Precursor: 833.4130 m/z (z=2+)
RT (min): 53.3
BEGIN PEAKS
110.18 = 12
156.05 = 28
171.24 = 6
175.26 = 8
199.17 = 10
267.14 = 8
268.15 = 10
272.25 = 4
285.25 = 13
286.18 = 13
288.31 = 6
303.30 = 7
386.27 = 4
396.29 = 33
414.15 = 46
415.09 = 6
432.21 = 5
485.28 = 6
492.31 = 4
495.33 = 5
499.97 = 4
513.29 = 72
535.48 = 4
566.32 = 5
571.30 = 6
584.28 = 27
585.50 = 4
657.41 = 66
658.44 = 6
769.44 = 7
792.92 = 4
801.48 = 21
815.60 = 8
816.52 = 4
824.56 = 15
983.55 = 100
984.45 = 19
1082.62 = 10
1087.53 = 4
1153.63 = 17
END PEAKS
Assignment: (+26.02)-DGSQVAVPNDPTNLGR [very likely]
Mods: an acetaldehyde adduct on the N-terminus
Calculated monoisotopic mass: 1664.8118 Da
Precursor error: -0.2 ppm
Cleavages seen: 8 of 15
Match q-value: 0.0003
Neutral mass: 1664.811 Da
Peak annotations:
  175.26 y1
  657.41 y6
  983.55 y9
  492.31 y9++
  1082.62 y10
  1153.63 y11
  199.17 b2
  286.18 b3
  414.15 b4
  513.29 b5
  584.28 b6
  268.15 b3-H2O
  396.29 b4-H2O
  495.33 b5-H2O
  566.32 b6-H2O
  171.24 a2
  386.27 a4
  485.28 a5
  824.56 p-H2O++
  415.09 b4 iso1
  658.44 y6 iso1
  984.45 y9 iso1

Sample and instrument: The analysed material came from Salmonella phage SPN3US. Sample conditions: material: cells; medium: M9CA medium with glucose. Proteins were cut into peptides with trypsin. The mass spectrometer used for acquisition was Orbitrap Fusion Lumos. Low-resolution MS/MS; allow 0.5 m/z on fragment masses.